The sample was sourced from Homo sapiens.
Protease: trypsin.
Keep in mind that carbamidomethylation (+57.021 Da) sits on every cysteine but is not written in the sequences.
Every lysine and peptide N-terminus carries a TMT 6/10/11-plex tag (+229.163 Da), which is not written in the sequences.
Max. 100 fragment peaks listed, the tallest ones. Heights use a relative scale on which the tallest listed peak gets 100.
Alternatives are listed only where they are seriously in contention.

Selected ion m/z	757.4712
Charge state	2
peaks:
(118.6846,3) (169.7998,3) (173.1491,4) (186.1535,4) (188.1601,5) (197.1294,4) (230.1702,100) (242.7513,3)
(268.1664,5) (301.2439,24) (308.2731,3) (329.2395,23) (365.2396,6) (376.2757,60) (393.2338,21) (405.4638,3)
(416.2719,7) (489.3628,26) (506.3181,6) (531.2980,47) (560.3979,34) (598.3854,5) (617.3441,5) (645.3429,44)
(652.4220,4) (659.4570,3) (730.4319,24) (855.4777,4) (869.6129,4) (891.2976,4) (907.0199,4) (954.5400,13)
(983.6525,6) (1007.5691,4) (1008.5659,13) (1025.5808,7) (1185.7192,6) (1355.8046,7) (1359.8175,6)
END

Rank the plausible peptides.
VSDNLPVAIK
Conf.: 0.98

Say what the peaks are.
internal-PV = 197.1294; tag ion = 230.1702; internal-PVA = 268.1664; a1 = 301.2439; b1 = 329.2395; y1 = 376.2757; b2 = 416.2719; y2 = 489.3628; b3 = 531.2980; y3 = 560.3979; a4 = 617.3441; b4 = 645.3429; y4 = 659.4570; b6 = 855.4777; y6 = 869.6129; b7 = 954.5400; y7 = 983.6525; b8-H2O = 1007.5691; b8-NH3 = 1008.5659; b8 = 1025.5808; y9 = 1185.7192

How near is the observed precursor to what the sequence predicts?
The theoretical value, m/z 757.4713, yields a relative error of -0.2 ppm.